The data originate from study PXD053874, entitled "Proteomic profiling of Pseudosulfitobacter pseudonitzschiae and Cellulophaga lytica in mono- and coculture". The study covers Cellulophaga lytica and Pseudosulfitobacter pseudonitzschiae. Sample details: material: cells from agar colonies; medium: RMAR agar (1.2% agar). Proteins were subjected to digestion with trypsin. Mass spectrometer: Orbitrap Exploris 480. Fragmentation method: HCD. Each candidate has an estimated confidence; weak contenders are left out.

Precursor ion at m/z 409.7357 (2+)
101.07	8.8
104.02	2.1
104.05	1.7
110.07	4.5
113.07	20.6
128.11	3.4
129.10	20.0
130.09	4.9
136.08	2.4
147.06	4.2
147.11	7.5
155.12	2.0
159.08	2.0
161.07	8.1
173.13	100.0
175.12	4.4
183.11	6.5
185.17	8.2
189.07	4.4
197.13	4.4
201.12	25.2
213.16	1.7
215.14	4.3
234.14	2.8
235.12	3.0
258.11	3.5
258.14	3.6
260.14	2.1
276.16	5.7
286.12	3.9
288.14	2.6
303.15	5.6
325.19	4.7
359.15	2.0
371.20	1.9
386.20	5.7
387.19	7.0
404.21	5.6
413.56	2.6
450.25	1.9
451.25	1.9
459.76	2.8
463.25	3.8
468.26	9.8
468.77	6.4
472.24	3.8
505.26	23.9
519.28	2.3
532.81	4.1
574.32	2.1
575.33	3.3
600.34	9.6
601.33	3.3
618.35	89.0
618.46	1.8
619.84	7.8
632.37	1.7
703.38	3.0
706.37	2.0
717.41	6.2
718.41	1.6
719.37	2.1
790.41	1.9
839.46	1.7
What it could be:
- TVLTQEK [confident]
Modified residues: none
Elemental formula: C35H63N9O13
Theoretical neutral mass: 817.4545 Da
Error: +2.8 ppm
Intensity explained: 69%
Bonds covered: 6 of 6
Measured neutral mass: 817.457 Da
Stretches of unproven order: none
Fragment annotation:
147.11  y1
276.16  y2
404.21  y3
505.26  y4
618.35  y5
717.41  y6
201.12  b2
129.10  y1-H2O
130.09  y1-NH3
258.14  y2-H2O
386.20  y3-H2O
387.19  y3-NH3
600.34  y5-H2O
183.11  b2-H2O
173.13  a2
185.17  internal VL-CO
197.13  internal LT-H2O
213.16  internal VL
215.14  internal LT
359.15  internal TQE
472.24  internal LTQE
101.07  Q immonium